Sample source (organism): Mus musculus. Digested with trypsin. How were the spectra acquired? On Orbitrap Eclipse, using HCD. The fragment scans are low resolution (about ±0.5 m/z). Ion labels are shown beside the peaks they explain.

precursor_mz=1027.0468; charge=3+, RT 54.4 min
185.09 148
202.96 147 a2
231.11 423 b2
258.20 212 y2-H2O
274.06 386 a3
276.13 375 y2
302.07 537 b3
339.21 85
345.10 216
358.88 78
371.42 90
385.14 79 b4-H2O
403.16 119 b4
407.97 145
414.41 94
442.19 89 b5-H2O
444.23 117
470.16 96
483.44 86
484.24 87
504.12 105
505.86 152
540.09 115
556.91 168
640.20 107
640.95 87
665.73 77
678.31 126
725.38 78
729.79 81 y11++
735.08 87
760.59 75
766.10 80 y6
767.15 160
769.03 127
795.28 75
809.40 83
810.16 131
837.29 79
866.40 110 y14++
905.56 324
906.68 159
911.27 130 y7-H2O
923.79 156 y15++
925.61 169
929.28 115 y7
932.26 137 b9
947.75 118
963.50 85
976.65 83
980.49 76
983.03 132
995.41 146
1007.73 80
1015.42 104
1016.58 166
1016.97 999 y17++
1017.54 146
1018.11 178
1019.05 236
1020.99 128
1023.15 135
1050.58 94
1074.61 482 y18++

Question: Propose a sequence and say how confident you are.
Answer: DDATGDLEDDGEDDSAERDEYMEDDEK
Match probability: 0.99

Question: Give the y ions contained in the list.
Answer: y2, y6, y7, y11, y14, y15, y17 and y18.

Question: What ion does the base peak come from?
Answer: Ion: y17++. m/z: 1016.97. Corresponds to the last 17 residues (GEDDSAERDEYMEDDEK), charge 2+.